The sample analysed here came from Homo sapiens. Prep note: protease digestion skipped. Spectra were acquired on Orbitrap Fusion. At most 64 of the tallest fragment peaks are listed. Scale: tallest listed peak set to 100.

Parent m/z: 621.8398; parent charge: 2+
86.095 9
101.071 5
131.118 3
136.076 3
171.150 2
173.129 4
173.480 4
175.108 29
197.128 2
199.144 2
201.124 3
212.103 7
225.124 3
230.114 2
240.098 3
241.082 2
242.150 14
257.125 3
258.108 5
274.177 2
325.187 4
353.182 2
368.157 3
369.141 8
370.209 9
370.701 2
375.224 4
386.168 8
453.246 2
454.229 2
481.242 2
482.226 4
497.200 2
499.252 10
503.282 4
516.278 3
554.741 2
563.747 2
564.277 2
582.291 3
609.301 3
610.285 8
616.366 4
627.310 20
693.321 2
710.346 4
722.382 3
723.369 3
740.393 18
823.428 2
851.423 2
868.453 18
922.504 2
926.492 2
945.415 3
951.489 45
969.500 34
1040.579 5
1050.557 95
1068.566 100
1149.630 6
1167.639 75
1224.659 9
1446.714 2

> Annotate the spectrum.
y2 +VG 175.108, y3 +V 274.177, y4 +T 375.224, y5 +Q 503.282, y6 +L 616.366, b2 +LQ 242.150, b3 +Q 370.209, b4 +E 499.252, b5 +Q 627.310, b6 +L 740.393, b7 +Q 868.453, b8 +T 969.500, b9 +V 1068.566, b10 +V 1167.639, b2-NH3 225.124, b3-NH3 353.182, b4-H2O 481.242, b4-NH3 482.226, b5-H2O 609.301, b5-NH3 610.285, b6-H2O 722.382, b6-NH3 723.369, b7-NH3 851.423, b8-H2O 951.489, b9-H2O 1050.557, b10-H2O 1149.630, a9 1040.579, internal VV-CO 171.150, internal TV-CO 173.129, internal VV 199.144, internal TV 201.124, internal QT-H2O 212.103, internal QT 230.114, internal QE-H2O 240.098, internal QQ 257.125, internal QE 258.108, internal QQE-H2O 368.157, internal QQE 386.168, L/I immonium 86.095, Q immonium 101.071

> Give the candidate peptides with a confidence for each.
* LQQEQLQTVVG (98%)

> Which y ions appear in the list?
y2, y3, y4, y5 and y6.